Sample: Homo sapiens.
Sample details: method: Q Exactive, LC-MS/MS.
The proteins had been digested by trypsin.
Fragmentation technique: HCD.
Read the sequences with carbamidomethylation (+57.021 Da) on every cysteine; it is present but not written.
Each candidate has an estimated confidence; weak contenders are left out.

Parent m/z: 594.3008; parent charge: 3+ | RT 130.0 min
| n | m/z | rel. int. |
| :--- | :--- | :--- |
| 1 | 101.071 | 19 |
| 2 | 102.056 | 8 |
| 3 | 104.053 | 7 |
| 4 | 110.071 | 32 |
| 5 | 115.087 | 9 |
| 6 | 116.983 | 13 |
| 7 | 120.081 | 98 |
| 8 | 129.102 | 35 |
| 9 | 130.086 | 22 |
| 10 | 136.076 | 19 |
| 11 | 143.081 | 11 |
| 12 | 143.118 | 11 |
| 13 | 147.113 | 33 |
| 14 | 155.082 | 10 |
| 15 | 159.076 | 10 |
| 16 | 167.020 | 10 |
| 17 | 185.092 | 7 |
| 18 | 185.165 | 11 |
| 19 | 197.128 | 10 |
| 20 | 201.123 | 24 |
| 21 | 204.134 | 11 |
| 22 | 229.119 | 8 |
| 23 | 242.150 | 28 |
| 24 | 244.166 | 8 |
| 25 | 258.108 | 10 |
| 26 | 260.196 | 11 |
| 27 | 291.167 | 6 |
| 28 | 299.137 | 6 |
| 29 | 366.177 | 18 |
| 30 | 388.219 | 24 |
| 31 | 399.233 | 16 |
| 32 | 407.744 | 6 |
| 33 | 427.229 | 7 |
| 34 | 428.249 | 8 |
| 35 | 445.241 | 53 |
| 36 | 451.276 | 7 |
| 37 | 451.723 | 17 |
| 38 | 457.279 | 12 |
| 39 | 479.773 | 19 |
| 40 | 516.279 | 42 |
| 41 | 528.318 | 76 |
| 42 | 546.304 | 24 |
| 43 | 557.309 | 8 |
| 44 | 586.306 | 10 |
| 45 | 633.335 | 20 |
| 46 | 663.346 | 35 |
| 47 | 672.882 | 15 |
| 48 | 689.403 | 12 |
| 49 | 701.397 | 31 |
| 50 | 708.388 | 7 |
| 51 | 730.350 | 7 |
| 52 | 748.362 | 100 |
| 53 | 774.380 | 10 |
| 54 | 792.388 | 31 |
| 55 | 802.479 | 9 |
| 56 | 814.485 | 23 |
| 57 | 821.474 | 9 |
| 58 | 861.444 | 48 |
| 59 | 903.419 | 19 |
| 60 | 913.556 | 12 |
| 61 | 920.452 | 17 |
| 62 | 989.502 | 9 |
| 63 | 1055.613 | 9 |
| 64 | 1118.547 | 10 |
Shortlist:
#1 RELFSN[Deamidated]LQEFAGPSGK (prob. 0.99)
Modified residues: deamidation on N6
Molecular formula: C79H121N21O26
Calculated mass: 1779.8792 Da
Explained intensity: 64%
Taxon: Homo sapiens
Order not fixed by the main ion series: R1-L3
Fragment annotation:
101.071: immonium Q
102.056: immonium E
120.081: immonium F
129.102: y1-H2O
130.086: y1-NH3
147.113: y1
155.082: int. GP
185.092: int. PS
201.123: int. N[Deamidated]L-CO
204.134: y2
229.119: int. N[Deamidated]L
242.150: int. LQ
258.108: int. QE
291.167: y3
299.137: int. GPSG
388.219: y4
399.233: b3
427.229: y5-H2O
445.241: y5
451.723: y9-H2O(2+)
516.279: y6
546.304: b4
633.335: b5
663.346: y7
730.350: b6-H2O
748.362: b6
774.380: y8-H2O
792.388: y8
861.444: b7
903.419: y9-NH3
920.452: y9
989.502: b8
1118.547: b9